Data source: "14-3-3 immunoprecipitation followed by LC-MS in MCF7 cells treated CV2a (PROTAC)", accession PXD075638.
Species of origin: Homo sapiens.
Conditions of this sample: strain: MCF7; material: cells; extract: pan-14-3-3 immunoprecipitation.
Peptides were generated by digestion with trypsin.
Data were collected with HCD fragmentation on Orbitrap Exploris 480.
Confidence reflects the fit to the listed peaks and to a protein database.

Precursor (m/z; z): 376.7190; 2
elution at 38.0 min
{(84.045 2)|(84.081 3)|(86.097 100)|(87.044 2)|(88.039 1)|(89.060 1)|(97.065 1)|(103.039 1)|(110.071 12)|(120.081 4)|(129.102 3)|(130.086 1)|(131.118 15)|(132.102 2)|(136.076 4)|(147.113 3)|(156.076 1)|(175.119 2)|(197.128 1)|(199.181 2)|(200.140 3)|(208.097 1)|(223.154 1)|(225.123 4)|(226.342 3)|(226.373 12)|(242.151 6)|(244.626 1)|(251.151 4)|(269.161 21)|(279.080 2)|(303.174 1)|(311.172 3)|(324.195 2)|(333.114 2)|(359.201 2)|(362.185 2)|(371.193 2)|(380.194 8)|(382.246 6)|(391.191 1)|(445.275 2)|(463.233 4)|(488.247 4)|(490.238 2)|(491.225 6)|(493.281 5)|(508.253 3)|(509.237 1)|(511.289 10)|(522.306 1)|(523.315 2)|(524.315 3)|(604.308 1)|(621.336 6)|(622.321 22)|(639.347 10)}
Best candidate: LEGALHL
Assignment confidence: toss-up
Other contenders: LEGAIHL (toss-up)
The I/L forms fit the peaks equally well.
Neutral mass: 751.423 Da
Peak labels (best match): 132.102 y1; 269.161 y2; 382.246 y3; 639.347 y6; 371.193 b4; 621.336 b6; 311.172 b6(2+); 251.151 y2-H2O; 225.123 b2-H2O; 242.151 internal GAL; 84.045 E-H2O immonium; 86.097 L/I immonium; 110.071 H immonium